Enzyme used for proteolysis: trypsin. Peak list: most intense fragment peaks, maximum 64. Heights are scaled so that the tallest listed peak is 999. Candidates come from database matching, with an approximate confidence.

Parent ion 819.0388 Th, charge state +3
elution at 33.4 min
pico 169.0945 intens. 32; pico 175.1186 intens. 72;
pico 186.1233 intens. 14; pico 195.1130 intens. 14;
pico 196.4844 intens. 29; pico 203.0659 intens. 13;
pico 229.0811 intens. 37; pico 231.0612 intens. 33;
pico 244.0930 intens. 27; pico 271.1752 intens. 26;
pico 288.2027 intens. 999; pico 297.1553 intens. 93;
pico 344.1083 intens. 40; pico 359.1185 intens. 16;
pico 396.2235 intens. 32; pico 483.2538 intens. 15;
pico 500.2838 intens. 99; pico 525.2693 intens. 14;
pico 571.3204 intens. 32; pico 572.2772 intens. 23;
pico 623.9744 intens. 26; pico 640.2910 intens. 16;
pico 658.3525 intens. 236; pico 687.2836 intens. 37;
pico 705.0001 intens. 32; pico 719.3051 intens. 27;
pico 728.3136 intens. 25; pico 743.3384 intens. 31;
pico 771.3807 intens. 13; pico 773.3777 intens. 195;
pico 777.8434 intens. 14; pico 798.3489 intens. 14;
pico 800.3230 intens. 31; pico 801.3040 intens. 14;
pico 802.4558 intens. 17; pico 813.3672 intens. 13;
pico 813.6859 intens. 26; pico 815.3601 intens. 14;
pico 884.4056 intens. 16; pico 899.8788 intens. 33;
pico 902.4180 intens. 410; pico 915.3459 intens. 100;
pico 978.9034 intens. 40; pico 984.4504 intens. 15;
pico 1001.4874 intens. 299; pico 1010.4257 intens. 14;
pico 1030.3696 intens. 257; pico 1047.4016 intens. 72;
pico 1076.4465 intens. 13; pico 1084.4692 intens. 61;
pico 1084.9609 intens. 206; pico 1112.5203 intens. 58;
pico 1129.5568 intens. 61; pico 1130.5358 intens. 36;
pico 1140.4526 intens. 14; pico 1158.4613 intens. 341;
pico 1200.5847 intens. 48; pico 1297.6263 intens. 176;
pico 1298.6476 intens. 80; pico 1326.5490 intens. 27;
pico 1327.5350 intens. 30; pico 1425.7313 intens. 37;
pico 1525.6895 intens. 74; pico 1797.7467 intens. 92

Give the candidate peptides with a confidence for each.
{"[+42.0106]-ADDQDGRDDKPAQVEDSAPDLR": 0.99}

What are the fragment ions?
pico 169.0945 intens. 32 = none; pico 175.1186 intens. 72 = y1;
pico 186.1233 intens. 14 = none; pico 195.1130 intens. 14 = none;
pico 196.4844 intens. 29 = none; pico 203.0659 intens. 13 = int. DS;
pico 229.0811 intens. 37 = b2; pico 231.0612 intens. 33 = int. DD;
pico 244.0930 intens. 27 = int. DQ; pico 271.1752 intens. 26 = y2-NH3;
pico 288.2027 intens. 999 = y2; pico 297.1553 intens. 93 = int. PAQ;
pico 344.1083 intens. 40 = b3; pico 359.1185 intens. 16 = int. DDQ;
pico 396.2235 intens. 32 = int. PAQV; pico 483.2538 intens. 15 = y4-NH3;
pico 500.2838 intens. 99 = y4; pico 525.2693 intens. 14 = int. PAQVE;
pico 571.3204 intens. 32 = y5; pico 572.2772 intens. 23 = none;
pico 623.9744 intens. 26 = none; pico 640.2910 intens. 16 = int. PAQVED;
pico 658.3525 intens. 236 = y6; pico 687.2836 intens. 37 = none;
pico 705.0001 intens. 32 = none; pico 719.3051 intens. 27 = b13-NH3++;
pico 728.3136 intens. 25 = none; pico 743.3384 intens. 31 = none;
pico 771.3807 intens. 13 = none; pico 773.3777 intens. 195 = y7;
pico 777.8434 intens. 14 = none; pico 798.3489 intens. 14 = none;
pico 800.3230 intens. 31 = b7; pico 801.3040 intens. 14 = none;
pico 802.4558 intens. 17 = none; pico 813.3672 intens. 13 = prec-NH3+++;
pico 813.6859 intens. 26 = none; pico 815.3601 intens. 14 = none;
pico 884.4056 intens. 16 = y8-H2O; pico 899.8788 intens. 33 = none;
pico 902.4180 intens. 410 = y8; pico 915.3459 intens. 100 = b8;
pico 978.9034 intens. 40 = none; pico 984.4504 intens. 15 = y9-NH3;
pico 1001.4874 intens. 299 = y9; pico 1010.4257 intens. 14 = none;
pico 1030.3696 intens. 257 = b9; pico 1047.4016 intens. 72 = none;
pico 1076.4465 intens. 13 = none; pico 1084.4692 intens. 61 = b20++;
pico 1084.9609 intens. 206 = none; pico 1112.5203 intens. 58 = y10-NH3;
pico 1129.5568 intens. 61 = y10; pico 1130.5358 intens. 36 = none;
pico 1140.4526 intens. 14 = b10-H2O; pico 1158.4613 intens. 341 = b10;
pico 1200.5847 intens. 48 = y11; pico 1297.6263 intens. 176 = y12;
pico 1298.6476 intens. 80 = none; pico 1326.5490 intens. 27 = b12;
pico 1327.5350 intens. 30 = none; pico 1425.7313 intens. 37 = y13;
pico 1525.6895 intens. 74 = none; pico 1797.7467 intens. 92 = b16

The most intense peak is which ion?
m/z 288.2027 corresponds to y2, i.e. the last 2 residues (LR), charge 1+.

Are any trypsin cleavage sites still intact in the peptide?
1 in total, after R7.

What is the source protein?
Phospholipid/glycerol acyltransferase domain-containing protein (SMACR_03745, A0A8S8ZJQ7), residues 2 to 23.